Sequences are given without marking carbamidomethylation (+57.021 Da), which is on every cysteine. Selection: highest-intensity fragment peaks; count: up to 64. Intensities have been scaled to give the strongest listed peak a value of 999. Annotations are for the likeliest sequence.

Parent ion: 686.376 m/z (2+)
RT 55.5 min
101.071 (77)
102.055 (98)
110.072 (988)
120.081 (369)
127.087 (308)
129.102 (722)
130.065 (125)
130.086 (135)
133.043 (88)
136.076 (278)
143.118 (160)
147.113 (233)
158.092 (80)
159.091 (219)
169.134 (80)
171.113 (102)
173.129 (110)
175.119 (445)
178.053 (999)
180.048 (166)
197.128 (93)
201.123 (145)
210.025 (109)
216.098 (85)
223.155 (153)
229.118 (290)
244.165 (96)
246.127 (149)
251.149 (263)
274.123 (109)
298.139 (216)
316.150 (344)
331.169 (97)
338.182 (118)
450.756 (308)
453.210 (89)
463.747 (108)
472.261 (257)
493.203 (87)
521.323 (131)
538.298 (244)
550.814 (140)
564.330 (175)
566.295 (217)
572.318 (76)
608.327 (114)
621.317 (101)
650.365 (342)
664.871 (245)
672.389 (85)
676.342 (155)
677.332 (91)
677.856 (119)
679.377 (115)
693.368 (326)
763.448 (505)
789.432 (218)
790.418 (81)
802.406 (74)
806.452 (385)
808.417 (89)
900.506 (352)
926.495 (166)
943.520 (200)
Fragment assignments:
y1+: 175.119
y4+: 564.330
y5+: 693.368
y6+: 806.452
y7+: 943.520
y7++: 472.261
y9++: 572.318
b2+: 229.118
b3+: 316.150
b5+: 566.295
b6+: 679.377
b7+: 808.417
y1-NH3+: 158.092
y5-NH3+: 676.342
y5-H2O++: 338.182
y6-NH3+: 789.432
y7-NH3+: 926.495
y7-NH3++: 463.747
y10-NH3++: 621.317
b3-H2O+: 298.139
b7-H2O+: 790.418
a2+: 201.123
a5+: 538.298
precursor-NH3++: 677.856
LH-CO internal: 223.155
LH internal: 251.149
DSLH internal: 453.210
imm(E): 102.055
imm(H): 110.072
imm(F): 120.081
Proposed sequence: IDSLHLEFAK[Carbamyl]R
Match probability: 90%
Mods: carbamylation on K10
Calculated monoisotopic mass: 1370.7306 Da
Bond coverage: 7 of 10
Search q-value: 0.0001
Protein's organism: Dreissena polymorpha
Neutral mass: 1370.737 Da
Residues whose order the peaks leave open: I1-D2, F8-K10

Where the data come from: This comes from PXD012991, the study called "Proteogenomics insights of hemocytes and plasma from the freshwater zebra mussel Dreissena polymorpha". In terms of species, the sample is from Dreissena polymorpha. Digest: trypsin. Acquisition was done on Q Exactive.